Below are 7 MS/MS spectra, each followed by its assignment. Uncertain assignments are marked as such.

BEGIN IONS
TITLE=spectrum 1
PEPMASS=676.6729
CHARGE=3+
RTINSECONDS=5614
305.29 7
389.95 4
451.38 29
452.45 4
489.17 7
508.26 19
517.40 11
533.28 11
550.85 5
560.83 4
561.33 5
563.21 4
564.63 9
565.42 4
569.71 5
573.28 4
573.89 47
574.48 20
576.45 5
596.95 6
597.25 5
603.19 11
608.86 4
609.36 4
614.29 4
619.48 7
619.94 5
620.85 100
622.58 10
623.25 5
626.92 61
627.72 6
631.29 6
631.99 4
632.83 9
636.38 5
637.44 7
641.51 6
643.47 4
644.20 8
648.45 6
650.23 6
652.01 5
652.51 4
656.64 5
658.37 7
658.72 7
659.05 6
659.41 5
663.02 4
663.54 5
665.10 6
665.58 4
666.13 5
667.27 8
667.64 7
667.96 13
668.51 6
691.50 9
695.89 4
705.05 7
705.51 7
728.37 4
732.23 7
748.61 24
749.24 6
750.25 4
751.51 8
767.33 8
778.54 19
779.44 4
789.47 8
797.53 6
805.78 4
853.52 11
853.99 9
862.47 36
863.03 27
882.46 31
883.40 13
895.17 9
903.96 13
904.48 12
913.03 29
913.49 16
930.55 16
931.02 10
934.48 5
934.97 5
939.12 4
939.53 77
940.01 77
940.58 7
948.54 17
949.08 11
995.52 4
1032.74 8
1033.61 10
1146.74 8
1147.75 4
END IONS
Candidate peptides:
* [+304.2071]-TGLDSPTGIDFSDITAN (prob. 90%)
Calculated monoisotopic mass: 2027.0020 Da | Bond coverage: 9 of 16 | Protein match: Fibronectin (FN1, P02751) | Position in protein: 1447-1463
Peak annotations: y3 +TAN = 305.29 | y5 +DI = 533.28 | y7 +FS = 767.33 | y8 +D = 882.46 | y9 +I = 995.52 | b3 +[+304.2071]-TGL = 576.45 | b4 +D = 691.50 | b5 +S = 778.54 | b8 +PTG = 1033.61 | b8++ = 517.40 | b9 +I = 1146.74 | b9++ = 573.89 | b12++ +DFS = 748.61 | b14++ +DI = 862.47 | b15++ +T = 913.03 | b10-H2O++ = 622.58 | b14-H2O++ = 853.52 | b16-H2O++ = 939.53 | b16++ or a7 = 948.54 | b5 M+1 = 779.44 | y8 M+1 = 883.40 | b9 M+1 = 1147.75

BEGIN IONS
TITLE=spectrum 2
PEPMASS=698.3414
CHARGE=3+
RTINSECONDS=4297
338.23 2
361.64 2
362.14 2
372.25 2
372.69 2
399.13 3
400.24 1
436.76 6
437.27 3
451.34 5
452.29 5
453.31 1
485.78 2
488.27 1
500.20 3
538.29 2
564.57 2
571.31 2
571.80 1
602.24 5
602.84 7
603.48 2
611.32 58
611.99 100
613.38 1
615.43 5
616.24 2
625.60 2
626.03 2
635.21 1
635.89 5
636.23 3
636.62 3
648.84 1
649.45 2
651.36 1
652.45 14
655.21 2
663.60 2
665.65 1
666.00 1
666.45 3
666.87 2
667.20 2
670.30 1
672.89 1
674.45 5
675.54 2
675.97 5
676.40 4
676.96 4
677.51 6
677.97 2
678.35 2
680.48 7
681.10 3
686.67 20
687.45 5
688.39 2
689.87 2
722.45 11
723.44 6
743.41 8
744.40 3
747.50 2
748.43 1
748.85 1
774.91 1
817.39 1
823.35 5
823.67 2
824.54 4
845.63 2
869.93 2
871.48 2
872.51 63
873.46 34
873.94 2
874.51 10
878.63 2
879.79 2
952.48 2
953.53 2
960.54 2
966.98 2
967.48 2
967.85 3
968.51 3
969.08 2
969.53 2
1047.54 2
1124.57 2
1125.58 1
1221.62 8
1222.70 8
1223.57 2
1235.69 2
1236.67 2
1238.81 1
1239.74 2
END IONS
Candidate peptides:
* [+304.2071]-FYQEPN[+0.9840]GETPSSLYR (prob. 90%)
Calculated monoisotopic mass: 2092.0074 Da | Bond coverage: 9 of 14 | Protein match: THO complex subunit 2 (THOC2, Q8NI27) | Position in protein: 254-268
Peak annotations: y3 +LYR = 451.34 | y6 +PSS = 722.45 | y10 = 1124.57 | y11 +P = 1221.62 | y11++ = 611.32 | y12++ +E = 675.97 | b1 +[+304.2071]-F = 452.29 | b2 +Y = 615.43 | b3 +Q = 743.41 | b4 +E = 872.51 | b7++ +PN[+0.9840]G = 571.31 | b8++ +E = 635.89 | b9++ +T = 686.67 | b1 M+1 = 453.31 | b2 M+1 = 616.24 | y6 M+1 = 723.44 | b3 M+1 = 744.40 | b4 M+1 = 873.46 | y10 M+1 = 1125.58

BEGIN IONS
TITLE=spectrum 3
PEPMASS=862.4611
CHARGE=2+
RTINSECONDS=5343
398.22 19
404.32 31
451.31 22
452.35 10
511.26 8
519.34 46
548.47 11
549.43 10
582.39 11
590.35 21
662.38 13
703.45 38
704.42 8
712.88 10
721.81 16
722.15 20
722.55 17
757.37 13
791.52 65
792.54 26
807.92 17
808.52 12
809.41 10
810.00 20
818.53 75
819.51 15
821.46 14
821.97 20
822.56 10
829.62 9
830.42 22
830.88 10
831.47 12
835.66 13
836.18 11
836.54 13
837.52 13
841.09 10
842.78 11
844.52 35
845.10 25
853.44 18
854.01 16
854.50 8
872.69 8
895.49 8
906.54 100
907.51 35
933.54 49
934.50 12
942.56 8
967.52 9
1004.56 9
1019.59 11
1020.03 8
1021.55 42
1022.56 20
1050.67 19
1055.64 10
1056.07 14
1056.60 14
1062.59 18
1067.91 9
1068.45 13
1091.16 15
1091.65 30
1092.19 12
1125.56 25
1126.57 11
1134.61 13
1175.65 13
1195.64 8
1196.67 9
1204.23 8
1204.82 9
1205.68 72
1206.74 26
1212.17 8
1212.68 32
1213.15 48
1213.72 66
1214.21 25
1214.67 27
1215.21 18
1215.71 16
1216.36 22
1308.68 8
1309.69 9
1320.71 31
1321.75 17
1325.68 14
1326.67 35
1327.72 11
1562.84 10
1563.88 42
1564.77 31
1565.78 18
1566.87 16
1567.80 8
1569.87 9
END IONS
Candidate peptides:
* [+304.2071]-VDALN[+0.9840]DEINFLR (prob. 99%)
Calculated monoisotopic mass: 1722.9113 Da | Bond coverage: 8 of 11 | Protein match: Keratin, type II cytoskeletal 7 (KRT7, P08729) | Position in protein: 215-226
Peak annotations: y5 = 662.38 | y6 +E = 791.52 | y7 +D = 906.54 | y8 +N[+0.9840] = 1021.55 | y8++ = 511.26 | y9 +L = 1134.61 | y10 +A = 1205.68 | y11 +D = 1320.71 | b1 +[+304.2071]-V = 404.32 | b2 +D = 519.34 | b3 +A = 590.35 | b4 +L = 703.45 | b5 +N[+0.9840] = 818.53 | b6 +D = 933.54 | b7 +E = 1062.59 | b8 +I = 1175.65 | y8-NH3 = 1004.56 | parent-H2O++ = 853.44 | b4 M+1 = 704.42 | y6 M+1 = 792.54 | b5 M+1 = 819.51 | y7 M+1 = 907.51 | b6 M+1 = 934.50 | y8 M+1 = 1022.56 | y10 M+1 = 1206.74 | y11 M+1 = 1321.75

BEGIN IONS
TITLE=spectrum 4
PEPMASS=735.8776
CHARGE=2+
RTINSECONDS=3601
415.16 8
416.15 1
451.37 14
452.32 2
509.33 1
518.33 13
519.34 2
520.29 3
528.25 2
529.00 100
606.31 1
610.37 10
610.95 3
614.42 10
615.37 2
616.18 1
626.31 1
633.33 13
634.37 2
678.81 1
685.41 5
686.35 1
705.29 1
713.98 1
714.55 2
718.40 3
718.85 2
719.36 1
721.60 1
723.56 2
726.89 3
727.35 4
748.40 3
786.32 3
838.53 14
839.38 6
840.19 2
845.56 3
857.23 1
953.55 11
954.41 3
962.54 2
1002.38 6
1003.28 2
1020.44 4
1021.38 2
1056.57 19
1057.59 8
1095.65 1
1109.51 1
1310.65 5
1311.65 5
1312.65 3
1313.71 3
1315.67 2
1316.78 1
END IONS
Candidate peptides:
* [+304.2071]-GFTLN[+0.9840]DAANSR (prob. 99%)
Calculated monoisotopic mass: 1469.7435 Da | Bond coverage: 5 of 10 | Protein match: Leucine-rich PPR motif-containing protein, mitochondrial (LRPPRC, P42704) | Position in protein: 1099-1109
Peak annotations: y5 = 518.33 | y6 +D = 633.33 | y7 +N[+0.9840] = 748.40 | b3 +[+304.2071]-GFT = 610.37 | b4 +L = 723.56 | b5 +N[+0.9840] = 838.53 | b6 +D = 953.55 | b8 +AA = 1095.65 | parent-H2O++ = 726.89 | y5 M+1 = 519.34 | y6 M+1 = 634.37 | b5 M+1 = 839.38 | b6 M+1 = 954.41

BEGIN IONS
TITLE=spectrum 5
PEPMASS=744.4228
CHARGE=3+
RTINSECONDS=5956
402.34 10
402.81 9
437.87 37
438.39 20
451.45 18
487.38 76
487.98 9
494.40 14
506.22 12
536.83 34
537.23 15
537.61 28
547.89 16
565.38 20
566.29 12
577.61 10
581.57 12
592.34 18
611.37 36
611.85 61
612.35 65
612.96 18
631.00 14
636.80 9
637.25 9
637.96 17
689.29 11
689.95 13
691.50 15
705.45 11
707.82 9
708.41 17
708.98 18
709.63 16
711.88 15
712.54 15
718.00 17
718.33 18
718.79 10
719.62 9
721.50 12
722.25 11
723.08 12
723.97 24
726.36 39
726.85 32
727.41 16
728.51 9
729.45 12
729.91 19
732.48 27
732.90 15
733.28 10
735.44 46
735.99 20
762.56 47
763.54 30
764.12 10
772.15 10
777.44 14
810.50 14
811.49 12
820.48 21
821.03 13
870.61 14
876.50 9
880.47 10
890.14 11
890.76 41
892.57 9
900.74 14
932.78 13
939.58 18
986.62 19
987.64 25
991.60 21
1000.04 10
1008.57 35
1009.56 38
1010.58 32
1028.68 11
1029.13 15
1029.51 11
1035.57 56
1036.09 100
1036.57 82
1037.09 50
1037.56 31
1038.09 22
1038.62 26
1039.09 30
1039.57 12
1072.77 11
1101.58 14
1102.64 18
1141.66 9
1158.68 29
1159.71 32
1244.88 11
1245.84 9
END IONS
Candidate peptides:
* [+304.2071]-AQSLVAVVGDPIALC[+57.0215]SIGR isolated at M+1 (prob. 75%)
Peak annotations: y5 = 592.34 | y6 +L = 705.45 | y9 +PIA = 986.62 | y10 +D = 1101.58 | y11 +G = 1158.68 | b8 = 1072.77 | b9++ +G = 565.38 | b17++ = 1000.04 | b18++ +G = 1028.68 | y16++ or b14++ = 820.48

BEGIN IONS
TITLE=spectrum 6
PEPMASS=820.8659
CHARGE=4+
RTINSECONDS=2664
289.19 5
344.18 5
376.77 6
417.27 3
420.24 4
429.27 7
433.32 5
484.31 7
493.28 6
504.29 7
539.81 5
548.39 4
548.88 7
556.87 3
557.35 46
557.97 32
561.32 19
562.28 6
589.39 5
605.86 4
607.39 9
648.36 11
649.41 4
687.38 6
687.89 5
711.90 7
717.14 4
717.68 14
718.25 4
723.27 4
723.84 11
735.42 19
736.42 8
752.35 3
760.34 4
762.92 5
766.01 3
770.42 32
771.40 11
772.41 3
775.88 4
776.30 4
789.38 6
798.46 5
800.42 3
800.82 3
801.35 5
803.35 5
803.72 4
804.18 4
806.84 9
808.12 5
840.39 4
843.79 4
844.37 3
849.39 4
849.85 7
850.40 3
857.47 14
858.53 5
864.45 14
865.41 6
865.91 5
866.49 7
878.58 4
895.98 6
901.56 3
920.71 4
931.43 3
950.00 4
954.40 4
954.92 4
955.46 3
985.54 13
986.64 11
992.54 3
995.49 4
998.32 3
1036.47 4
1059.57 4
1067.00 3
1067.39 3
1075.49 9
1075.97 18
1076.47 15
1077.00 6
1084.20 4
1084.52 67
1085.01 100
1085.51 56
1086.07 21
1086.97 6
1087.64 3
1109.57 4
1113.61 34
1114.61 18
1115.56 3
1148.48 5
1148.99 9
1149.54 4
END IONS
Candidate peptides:
* [+304.2071]-QSSYSQQPYNNQGQQQN[+0.9840]MESSGSQGGR (prob. 40%)
* [+304.2071]-QSSYSQQPYNN[+0.9840]QGQQQNMESSGSQGGR (prob. 15%)
* [+304.2071]-QSSYSQQPYN[+0.9840]NQGQQQNMESSGSQGGR (prob. 10%)
* [+304.2071]-QSSYSQQPYNNQGQQQ[+0.9840]NMESSGSQGGR (prob. 10%)
The fragments leave the site open.
Peak annotations (top candidate): y3 +GGR = 289.19 | y4 +Q = 417.27 | y5 +S = 504.29 | y6 +G = 561.32 | y7 +S = 648.36 | y8 +S = 735.42 | y9 +E = 864.45 | y10 +M = 995.49 | y18++ = 954.40 | y20++ +PY = 1084.52 | b1 +[+304.2071]-Q = 433.32 | b3 +SS = 607.39 | b4 +Y = 770.42 | b5 +S = 857.47 | b6 +Q = 985.54 | b7 +Q = 1113.61 | b7++ = 557.35 | y20-H2O++ = 1075.49 | b3-H2O = 589.39 | y6 M+1 = 562.28 | y7 M+1 = 649.41 | y8 M+1 = 736.42 | b4 M+1 = 771.40 | b5 M+1 = 858.53 | y9 M+1 = 865.41 | b7 M+1 = 1114.61

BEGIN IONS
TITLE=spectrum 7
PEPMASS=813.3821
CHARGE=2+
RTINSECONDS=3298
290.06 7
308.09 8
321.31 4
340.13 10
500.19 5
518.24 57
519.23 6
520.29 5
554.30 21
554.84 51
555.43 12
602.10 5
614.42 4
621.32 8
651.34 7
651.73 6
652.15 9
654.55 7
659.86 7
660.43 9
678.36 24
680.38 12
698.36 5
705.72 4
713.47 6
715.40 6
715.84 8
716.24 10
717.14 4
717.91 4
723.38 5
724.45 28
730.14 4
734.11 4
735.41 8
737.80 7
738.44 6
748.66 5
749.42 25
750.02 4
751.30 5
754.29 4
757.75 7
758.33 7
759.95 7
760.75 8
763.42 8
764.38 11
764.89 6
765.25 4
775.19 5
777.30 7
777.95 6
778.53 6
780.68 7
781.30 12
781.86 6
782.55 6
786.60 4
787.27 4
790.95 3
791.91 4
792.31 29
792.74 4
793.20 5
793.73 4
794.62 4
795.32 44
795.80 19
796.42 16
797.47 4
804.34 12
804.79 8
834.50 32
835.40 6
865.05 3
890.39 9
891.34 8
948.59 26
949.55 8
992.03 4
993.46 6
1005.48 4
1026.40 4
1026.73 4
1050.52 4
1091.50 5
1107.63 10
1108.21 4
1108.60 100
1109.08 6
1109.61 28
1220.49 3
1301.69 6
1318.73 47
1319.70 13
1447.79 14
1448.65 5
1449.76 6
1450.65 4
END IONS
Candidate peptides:
* [+304.2071]-TNTNVNC[+57.0215]PIEC[+57.0215] (prob. 99%)
Calculated monoisotopic mass: 1624.7510 Da | Bond coverage: 8 of 10 | Protein match: Fibronectin (FN1, P02751) | Position in protein: 2452-2462
Peak annotations: y2 +EC[+57.0215] = 308.09 | y4 +PI = 518.24 | y5 +C[+57.0215] = 678.36 | y6 +N = 792.31 | y8 +NV = 1005.48 | y10 +NT = 1220.49 | b3 +[+304.2071]-TNT = 621.32 | b4 +N = 735.41 | b5 +V = 834.50 | b6 +N = 948.59 | b7 +C[+57.0215] = 1108.60 | b9 +PI = 1318.73 | b10 +E = 1447.79 | b7-NH3 = 1091.50 | b9-NH3 = 1301.69 | parent-H2O++ = 804.34 | y4 M+1 = 519.23 | b5 M+1 = 835.40 | b6 M+1 = 949.55 | b9 M+1 = 1319.70 | b10 M+1 = 1448.65

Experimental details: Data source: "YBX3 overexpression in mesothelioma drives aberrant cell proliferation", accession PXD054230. Biological source: Homo sapiens. The study examines changes in RNA-binding proteins in malignant pleural mesothelioma using orthogonal organic phase separation (OOPS). Interfaces (RNA-bound proteins) and inputs (total proteome) of three patient-derived mesothelioma cell lines and healthy primary control cells grown under standard conditions were TMT-multiplexed and analysed, with each deposited result covering all cell lines. Recorded for this sample: material: cultured cells; extract: OOPS interface (RNA-bound proteins); mixed conditions: mesothelioma patient-derived cell lines 7T, 8T, 13T and healthy primary control cells. Digestion protease: trypsin. Precursors were fragmented using CID; instrument: Orbitrap Fusion Lumos. The fragment scans are low resolution (about ±0.5 m/z).